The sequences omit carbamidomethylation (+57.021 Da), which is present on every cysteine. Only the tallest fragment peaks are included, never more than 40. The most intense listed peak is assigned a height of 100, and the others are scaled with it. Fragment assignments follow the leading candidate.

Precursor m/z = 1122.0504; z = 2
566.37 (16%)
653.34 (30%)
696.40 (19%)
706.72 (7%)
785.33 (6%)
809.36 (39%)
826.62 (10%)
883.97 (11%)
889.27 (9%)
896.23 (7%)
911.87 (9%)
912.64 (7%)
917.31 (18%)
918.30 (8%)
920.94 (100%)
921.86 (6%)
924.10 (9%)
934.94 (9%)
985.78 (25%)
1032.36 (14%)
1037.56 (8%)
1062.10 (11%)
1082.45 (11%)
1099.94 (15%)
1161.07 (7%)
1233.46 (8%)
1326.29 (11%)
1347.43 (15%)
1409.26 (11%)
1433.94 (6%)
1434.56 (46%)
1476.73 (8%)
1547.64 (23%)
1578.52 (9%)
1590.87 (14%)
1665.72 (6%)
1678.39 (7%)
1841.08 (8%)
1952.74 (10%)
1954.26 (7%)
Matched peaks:
- 566.37: y4
- 653.34: y5
- 917.31: y7
- 1032.36: y8
- 1347.43: y11
- 1434.56: y12
- 1547.64: y13
- 1841.08: y16
- 920.94: y16 2+
- 985.78: y17 2+
- 696.40: b6
- 809.36: b7
- 896.23: b8
- 1082.45: b10
- 1590.87: b14
- 911.87: y16-H2O 2+
- 1952.74: y17-NH3
- 918.30: y7 iso1
Ranking:
1) LCEPPVLSSVEDTYSPFFR: 99%
Modified residues: only the fixed ones
Theoretical neutral mass: 2242.0616 Da
Protein match: Zinc finger CCCH domain-containing protein 14 (Zc3h14, Q8BJ05)
Location: 260-278
Taxon: Mus musculus

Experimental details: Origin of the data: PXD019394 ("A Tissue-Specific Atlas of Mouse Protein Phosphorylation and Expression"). In terms of species, the sample is from Mus musculus. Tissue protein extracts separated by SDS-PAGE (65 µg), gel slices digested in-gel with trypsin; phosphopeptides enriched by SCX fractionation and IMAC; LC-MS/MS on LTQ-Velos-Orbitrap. Conditions of this sample: run type: fraction series; material: testis; extract: phosphopeptides, SCX-IMAC enrichment; fraction: 6. The proteins had been digested by trypsin. Precursor fragmentation: CID. Fragments were measured at unit resolution, so match them within 0.5 m/z.